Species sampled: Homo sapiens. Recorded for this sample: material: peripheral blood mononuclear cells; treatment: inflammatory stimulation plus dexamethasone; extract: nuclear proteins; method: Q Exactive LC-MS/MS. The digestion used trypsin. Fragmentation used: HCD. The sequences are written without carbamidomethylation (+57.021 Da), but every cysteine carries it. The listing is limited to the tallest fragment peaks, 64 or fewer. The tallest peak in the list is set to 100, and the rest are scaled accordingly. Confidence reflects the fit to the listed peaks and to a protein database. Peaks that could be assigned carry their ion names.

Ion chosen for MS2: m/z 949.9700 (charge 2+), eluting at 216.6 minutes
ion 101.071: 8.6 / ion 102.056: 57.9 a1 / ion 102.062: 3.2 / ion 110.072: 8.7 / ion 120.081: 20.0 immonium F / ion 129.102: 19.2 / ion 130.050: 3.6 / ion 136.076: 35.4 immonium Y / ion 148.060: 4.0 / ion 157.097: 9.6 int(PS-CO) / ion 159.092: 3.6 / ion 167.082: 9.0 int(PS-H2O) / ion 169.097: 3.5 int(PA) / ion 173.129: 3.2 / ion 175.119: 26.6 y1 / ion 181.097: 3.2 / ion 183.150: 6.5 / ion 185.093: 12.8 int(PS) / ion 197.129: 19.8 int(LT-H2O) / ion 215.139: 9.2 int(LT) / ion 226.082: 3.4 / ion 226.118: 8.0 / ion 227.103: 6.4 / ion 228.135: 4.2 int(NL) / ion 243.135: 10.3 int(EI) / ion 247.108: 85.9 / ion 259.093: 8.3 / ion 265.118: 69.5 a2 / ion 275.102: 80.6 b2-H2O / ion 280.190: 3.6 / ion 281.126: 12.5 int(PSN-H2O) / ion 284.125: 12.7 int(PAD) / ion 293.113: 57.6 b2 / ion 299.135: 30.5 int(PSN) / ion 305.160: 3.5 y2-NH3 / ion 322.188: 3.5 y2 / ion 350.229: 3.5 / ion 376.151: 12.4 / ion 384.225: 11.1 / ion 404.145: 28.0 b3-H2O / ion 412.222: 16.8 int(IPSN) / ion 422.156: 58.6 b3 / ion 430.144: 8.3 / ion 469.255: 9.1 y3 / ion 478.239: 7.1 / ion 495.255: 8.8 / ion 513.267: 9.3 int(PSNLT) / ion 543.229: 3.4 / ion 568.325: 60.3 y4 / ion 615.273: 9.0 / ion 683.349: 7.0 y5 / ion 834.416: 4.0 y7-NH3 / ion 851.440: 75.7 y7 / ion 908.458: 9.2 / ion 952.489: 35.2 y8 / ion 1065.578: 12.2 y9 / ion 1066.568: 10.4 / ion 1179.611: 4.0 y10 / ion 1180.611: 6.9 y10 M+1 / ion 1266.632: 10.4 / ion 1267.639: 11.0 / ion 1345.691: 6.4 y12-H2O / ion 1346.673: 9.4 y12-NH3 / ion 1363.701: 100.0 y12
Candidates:
1. EYEIPSNLTPADVFFR isolated at M+1 - 90%
Modified residues: none
Chemical formula: C88H128N20O27
From protein: Nuclear pore complex protein Nup133 (NUP133, Q8WUM0)
Precursor neutral mass: 1897.925 Da (M+1 peak)
Order not fixed by the main ion series: E1-Y2, P5-S6, P10-A11